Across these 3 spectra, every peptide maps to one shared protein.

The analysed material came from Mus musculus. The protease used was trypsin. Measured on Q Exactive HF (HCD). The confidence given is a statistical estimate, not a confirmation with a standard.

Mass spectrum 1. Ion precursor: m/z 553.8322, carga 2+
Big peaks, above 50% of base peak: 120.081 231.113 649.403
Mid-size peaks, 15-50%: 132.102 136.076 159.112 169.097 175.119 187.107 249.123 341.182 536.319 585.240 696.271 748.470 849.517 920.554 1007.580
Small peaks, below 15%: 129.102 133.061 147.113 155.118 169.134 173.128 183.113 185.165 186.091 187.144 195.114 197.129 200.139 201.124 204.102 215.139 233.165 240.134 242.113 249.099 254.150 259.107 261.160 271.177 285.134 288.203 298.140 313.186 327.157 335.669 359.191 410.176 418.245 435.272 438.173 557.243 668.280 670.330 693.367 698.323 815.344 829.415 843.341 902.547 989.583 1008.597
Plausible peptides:
#1 VSATVLTFLR (prob. 0.99)
Annotation: immonium F = 120.08, a2 = 159.11, b2-H2O = 169.10, internal-TV-CO = 173.13, y1 = 175.12, internal-TV-H2O = 183.11, b2 = 187.11, internal-LT-CO = 187.14, internal-LT-H2O = 197.13, internal-TV = 201.12, internal-LT = 215.14, internal-TF-H2O = 231.11, internal-FL-CO = 233.17, b3-H2O = 240.13, internal-TF = 249.12, internal-FL = 261.16, y2-NH3 = 271.18, y2 = 288.20, b4-H2O = 341.18, b4 = 359.19, y3-NH3 = 418.25, y3 = 435.27, y4 = 536.32, y5 = 649.40, y6 = 748.47, y7 = 849.52, y8-H2O = 902.55, y8 = 920.55, y9-H2O = 989.58, y9 = 1007.58

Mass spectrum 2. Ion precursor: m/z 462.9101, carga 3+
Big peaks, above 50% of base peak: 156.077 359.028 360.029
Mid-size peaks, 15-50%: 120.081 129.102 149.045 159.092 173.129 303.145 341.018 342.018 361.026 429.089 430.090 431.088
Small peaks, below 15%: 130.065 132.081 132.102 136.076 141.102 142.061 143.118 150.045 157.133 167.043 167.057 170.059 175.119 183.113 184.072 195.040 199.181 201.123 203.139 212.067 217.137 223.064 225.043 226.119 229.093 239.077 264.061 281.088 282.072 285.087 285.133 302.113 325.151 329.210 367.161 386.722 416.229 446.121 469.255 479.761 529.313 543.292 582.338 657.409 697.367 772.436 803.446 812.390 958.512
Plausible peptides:
#1 NNSLWDKLIFH (prob. 0.99)
Annotation: immonium F = 120.08, y1 = 156.08, immonium W = 159.09, b2-NH3 = 212.07, b2 = 229.09, y2-H2O = 285.13, y2 = 303.15, y5²⁺ = 329.21, y6²⁺ = 386.72, y3 = 416.23, y7²⁺ = 479.76, y4 = 529.31, internal-LWDK = 543.29, y5 = 657.41, y6 = 772.44, y7 = 958.51

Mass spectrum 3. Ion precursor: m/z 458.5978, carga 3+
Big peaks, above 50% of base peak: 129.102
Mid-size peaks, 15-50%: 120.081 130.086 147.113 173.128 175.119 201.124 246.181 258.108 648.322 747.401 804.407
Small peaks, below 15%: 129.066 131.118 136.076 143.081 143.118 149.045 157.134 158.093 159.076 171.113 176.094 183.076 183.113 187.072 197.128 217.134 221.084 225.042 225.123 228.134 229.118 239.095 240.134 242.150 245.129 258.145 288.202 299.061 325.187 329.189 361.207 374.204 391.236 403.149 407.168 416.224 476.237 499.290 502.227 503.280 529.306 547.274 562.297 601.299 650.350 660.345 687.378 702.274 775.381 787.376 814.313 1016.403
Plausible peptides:
#1 KEAGLKPFEQVK (prob. 0.99)
Annotation: immonium F = 120.08, y1-H2O = 129.10, y1-NH3 = 130.09, y1 = 147.11, b2-H2O = 240.13, internal-AGL = 242.15, y2 = 246.18, internal-EAG = 258.11, b2 = 258.15, y6²⁺ = 374.20, b5 = 499.29, internal-PFEQ = 502.23, y4 = 503.28, internal-PFEQV = 601.30, y5 = 650.35, y6 = 747.40

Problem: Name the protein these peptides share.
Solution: Long-chain-fatty-acid--CoA ligase 1 (Acsl1, P41216).

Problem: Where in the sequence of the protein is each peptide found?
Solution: NNSLWDKLIFH (409-419), VSATVLTFLR (439-448), KEAGLKPFEQVK (644-655).

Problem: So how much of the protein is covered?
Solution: Coverage: 33 of 699 residues, 5%.